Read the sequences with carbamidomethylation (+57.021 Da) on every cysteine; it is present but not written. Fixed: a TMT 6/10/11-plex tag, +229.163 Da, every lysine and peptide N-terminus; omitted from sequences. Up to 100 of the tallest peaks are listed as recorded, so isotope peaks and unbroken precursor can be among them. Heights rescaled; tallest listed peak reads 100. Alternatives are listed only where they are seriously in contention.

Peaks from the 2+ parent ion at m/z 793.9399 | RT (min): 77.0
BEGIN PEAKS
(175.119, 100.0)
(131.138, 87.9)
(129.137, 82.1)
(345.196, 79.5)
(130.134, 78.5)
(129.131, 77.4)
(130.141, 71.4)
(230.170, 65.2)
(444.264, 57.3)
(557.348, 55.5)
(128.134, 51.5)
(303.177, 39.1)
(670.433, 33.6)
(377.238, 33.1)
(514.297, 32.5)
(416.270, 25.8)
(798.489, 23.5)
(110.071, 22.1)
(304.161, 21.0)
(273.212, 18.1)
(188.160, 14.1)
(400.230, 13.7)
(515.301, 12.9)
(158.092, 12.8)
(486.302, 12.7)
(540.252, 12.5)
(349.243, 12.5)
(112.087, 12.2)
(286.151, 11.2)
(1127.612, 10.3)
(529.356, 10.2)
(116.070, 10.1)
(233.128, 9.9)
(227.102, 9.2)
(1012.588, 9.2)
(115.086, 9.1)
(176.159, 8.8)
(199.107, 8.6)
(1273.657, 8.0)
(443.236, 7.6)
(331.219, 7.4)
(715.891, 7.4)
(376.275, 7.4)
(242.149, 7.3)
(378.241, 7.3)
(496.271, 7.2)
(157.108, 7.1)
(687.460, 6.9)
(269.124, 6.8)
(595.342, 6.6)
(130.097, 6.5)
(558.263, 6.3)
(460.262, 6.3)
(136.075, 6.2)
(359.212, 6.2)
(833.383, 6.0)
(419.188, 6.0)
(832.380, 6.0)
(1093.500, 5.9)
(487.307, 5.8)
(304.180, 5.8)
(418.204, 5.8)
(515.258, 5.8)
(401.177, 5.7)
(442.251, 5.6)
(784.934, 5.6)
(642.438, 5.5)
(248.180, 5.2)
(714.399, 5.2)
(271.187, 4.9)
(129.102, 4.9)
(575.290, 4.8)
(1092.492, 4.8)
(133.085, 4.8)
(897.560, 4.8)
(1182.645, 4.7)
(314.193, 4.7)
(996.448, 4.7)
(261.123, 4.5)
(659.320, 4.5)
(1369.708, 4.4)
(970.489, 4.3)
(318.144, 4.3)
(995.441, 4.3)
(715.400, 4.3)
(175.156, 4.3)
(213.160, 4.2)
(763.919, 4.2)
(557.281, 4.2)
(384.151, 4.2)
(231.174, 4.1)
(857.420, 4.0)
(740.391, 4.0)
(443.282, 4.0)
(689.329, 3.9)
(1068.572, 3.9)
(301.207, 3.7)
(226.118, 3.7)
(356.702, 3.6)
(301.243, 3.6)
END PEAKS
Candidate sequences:
1. DVLLQVDDERR - 99%
Modified residues: only the fixed ones
Monoisotopic mass: 1585.8627 Da
Matched intensity: 66%
Bond coverage: 10 of 10
Protein: Myosin-9 (MYH9, P35579)
Measured neutral mass: 1585.865 Da
Interpreted peaks:
| m/z | ion |
|---|---|
| 175.12 | y1 |
| 331.22 | y2 |
| 460.26 | y3 |
| 575.29 | y4 |
| 345.20 | b1 |
| 444.26 | b2 |
| 557.35 | b3 |
| 670.43 | b4 |
| 798.49 | b5 |
| 897.56 | b6 |
| 1012.59 | b7 |
| 1127.61 | b8 |
| 157.11 | y1-H2O |
| 158.09 | y1-NH3 |
| 314.19 | y2-NH3 |
| 442.25 | y3-H2O |
| 443.24 | y3-NH3 |
| 557.28 | y4-H2O |
| 558.26 | y4-NH3 |
| 416.27 | a2 |
| 529.36 | a3 |
| 642.44 | a4 |
| 784.93 | parent-H2O++ |
| 213.16 | internal-VL |
| 242.15 | internal-LQ |
| 286.15 | internal-ER |
| 401.18 | internal-DER |
| 112.09 | R-NH3 immonium |
| 230.17 | whole tag |
| 128.13 | reporter |
| 129.13 | reporter |
| 129.14 | reporter |
| 130.13 | reporter |
| 130.14 | reporter |
| 131.14 | reporter |
| 231.17 | whole tag 13C |

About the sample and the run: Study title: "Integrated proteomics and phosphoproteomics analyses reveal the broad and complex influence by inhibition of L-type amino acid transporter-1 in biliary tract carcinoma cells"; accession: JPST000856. Material from Homo sapiens was analysed. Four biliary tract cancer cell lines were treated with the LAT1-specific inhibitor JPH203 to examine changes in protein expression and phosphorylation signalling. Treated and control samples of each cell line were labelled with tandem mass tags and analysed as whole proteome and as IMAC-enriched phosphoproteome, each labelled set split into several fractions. Sample details: strain: KKU-100; material: biliary tract cancer cells; extract: whole proteome. Protease: trypsin. Tandem mass spectra were obtained on Q Exactive.